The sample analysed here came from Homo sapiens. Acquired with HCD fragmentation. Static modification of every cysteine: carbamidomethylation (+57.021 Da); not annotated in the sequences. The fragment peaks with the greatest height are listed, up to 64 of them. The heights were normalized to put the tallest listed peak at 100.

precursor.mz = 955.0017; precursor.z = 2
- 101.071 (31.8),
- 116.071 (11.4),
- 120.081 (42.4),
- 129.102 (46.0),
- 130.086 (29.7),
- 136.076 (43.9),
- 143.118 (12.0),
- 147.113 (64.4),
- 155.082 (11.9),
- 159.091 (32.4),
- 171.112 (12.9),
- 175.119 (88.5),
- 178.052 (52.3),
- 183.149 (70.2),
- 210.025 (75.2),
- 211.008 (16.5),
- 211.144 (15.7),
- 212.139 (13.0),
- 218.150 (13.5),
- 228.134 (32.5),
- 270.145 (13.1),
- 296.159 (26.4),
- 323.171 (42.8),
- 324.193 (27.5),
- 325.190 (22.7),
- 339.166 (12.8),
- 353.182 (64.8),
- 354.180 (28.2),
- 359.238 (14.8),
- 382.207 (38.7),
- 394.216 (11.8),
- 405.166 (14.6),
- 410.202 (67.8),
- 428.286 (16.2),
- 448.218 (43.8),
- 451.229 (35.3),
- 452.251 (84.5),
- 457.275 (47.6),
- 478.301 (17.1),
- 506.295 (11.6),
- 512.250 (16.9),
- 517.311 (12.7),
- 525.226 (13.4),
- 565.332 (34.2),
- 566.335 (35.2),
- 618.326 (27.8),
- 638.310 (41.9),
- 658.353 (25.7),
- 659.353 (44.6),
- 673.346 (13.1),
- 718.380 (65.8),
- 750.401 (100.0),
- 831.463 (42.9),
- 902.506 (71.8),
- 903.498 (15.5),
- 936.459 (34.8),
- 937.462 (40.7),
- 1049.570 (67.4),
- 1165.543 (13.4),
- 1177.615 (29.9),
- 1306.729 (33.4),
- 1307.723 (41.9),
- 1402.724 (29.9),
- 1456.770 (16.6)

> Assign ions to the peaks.
* 175.12 = y1
* 359.24 = y3
* 517.31 = y5
* 718.38 = y7
* 831.46 = y8
* 902.51 = y9
* 1049.57 = y10
* 1177.62 = y11
* 1402.72 = y13
* 750.40 = y14²⁺
* 296.16 = b3
* 353.18 = b4
* 410.20 = b5
* 382.21 = a5
* 323.17 = internal-PPQ
* 451.23 = internal-PPQQ
* 101.07 = Q immonium
* 120.08 = F immonium

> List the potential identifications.
(pyro)-QLAGGPPQQFALSNSAAIR, 0.99

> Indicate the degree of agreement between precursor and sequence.
The mass error is +1.8 ppm, as the calculated m/z is 955.0000.

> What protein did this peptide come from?
Arf-GAP with GTPase, ANK repeat and PH domain-containing protein 3 (AGAP3, Q96P47), residues 16 to 34.